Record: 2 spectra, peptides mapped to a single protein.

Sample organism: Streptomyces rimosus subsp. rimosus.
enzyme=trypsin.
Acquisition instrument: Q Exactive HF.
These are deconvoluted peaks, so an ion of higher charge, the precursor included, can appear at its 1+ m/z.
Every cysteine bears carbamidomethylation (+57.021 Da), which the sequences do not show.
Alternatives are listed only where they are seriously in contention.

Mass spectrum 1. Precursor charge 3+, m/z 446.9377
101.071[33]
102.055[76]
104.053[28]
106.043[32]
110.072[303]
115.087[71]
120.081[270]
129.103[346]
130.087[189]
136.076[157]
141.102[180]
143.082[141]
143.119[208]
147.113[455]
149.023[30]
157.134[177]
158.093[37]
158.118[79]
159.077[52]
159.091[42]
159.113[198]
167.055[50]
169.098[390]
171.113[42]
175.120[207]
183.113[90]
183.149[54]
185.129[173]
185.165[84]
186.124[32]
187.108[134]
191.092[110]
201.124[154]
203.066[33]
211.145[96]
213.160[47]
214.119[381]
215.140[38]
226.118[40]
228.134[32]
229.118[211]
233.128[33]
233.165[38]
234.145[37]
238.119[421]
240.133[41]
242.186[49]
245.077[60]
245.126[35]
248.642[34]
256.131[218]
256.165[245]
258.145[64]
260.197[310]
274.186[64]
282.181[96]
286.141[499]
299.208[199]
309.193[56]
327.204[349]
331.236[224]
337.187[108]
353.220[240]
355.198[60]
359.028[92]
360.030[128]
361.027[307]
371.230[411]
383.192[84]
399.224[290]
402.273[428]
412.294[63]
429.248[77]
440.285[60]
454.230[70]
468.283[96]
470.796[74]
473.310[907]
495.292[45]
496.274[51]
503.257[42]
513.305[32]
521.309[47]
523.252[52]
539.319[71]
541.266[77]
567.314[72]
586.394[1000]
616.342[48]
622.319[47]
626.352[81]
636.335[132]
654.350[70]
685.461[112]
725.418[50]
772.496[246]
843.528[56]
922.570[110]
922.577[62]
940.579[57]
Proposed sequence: LDGIPASVLAAALK
P(correct): 99%
Interpreted peaks: y1-H2O 129.103; y1-NH3 130.087; y1 147.113; a2 201.124; int AAA 214.119; b2 229.118; int PAS-H2O 238.119; y2-H2O 242.186; int PAS 256.131; int LAA 256.165; a3 258.145; y2 260.197; int IPA 282.181; b3 286.141; int LAAA 327.204; y3 331.236; int PASV 355.198; a4 371.230; int DGIP 383.192; b4 399.224; y4 402.273; a5 468.283; y10^2+ 470.796; y5 473.310; b5 496.274; a6 539.319; b6 567.314; y6 586.394; a7 626.352; b7-H2O 636.335; b7 654.350; y7 685.461; y8 772.496; y9 843.528; y10-H2O 922.570; y10 940.579

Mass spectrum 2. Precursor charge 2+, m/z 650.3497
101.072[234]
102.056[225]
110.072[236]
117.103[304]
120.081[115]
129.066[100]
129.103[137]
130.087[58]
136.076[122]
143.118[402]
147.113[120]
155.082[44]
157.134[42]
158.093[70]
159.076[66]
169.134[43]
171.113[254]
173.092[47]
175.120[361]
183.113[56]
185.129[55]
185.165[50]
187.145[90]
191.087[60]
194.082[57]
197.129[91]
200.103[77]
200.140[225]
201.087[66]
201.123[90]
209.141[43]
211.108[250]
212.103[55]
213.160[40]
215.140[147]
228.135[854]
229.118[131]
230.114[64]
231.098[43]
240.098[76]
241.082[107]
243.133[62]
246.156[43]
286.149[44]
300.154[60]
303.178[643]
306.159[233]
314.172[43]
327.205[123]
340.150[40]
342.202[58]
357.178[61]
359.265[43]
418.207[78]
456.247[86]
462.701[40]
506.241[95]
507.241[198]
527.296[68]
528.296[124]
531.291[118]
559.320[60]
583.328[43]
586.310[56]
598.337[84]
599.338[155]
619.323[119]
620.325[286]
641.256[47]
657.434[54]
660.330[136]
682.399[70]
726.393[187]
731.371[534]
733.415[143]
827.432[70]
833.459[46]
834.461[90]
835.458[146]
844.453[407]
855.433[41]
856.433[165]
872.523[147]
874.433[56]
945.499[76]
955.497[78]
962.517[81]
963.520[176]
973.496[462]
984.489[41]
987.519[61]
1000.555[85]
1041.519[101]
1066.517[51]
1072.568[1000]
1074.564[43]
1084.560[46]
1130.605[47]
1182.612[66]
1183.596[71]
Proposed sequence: VQVEIAEIDQR
P(correct): 99%
Interpreted peaks: imm Q 101.072; imm E 102.056; int IA-CO 157.134; y1-NH3 158.093; int AE-CO 173.092; y1 175.120; int IA 185.129; a2 200.140; int AE 201.087; int VE-CO 201.123; b2-NH3 211.108; int EI-CO 215.140; b2 228.135; int VE 229.118; int EI 243.133; y2-NH3 286.149; y2 303.178; int EIA 314.172; b3 327.205; int VEI 342.202; int QVE 357.178; y3 418.207; b4 456.247; y4 531.291; y5 660.330; y6 731.371; y7-NH3 827.432; y7 844.453; y8 973.496; y9 1072.568; y10-H2O 1182.612; y10-NH3 1183.596

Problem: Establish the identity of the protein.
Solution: Polyribonucleotide nucleotidyltransferase (pnp, A0ABY3YWZ8).

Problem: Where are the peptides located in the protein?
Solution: LDGIPASVLAAALK (539-552), VQVEIAEIDQR (705-715).

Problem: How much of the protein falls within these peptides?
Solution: Out of 736 residues, 25; that is 3%.